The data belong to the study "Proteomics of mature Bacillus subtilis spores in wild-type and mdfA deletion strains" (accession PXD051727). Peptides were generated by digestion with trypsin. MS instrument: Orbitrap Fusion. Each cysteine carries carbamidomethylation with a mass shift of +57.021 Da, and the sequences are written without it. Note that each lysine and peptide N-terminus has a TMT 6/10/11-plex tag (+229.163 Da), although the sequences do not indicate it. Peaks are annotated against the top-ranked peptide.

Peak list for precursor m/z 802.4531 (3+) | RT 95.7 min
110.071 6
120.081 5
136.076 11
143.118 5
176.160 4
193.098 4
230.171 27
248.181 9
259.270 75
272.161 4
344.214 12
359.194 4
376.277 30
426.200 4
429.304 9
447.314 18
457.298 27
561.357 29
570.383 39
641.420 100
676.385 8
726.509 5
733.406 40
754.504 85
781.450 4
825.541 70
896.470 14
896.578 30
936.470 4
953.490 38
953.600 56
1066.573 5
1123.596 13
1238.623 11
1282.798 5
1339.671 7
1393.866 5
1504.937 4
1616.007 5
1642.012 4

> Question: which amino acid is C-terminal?
Lysine, K.

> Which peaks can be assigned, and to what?
- 136.076: Y immonium
- 230.171: cleaved tag
- 272.161: internal-GIT
- 344.214: b1
- 376.277: y1
- 429.304: a2
- 447.314: y2
- 457.298: b2
- 561.357: y3
- 570.383: b3
- 641.420: b4
- 676.385: y4
- 726.509: a5
- 733.406: y5
- 754.504: b5
- 825.541: b6
- 896.470: y6
- 896.578: b7
- 936.470: y7-17
- 953.490: y7
- 953.600: b8
- 1066.573: y8
- 1123.596: y9
- 1238.623: y10
- 1339.671: y11

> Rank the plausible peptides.
  NIIALAAGITDGLGYGDNAK (0.99)

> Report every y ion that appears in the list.
y1, y2, y3, y4, y5, y6, y7, y8, y9, y10 and y11.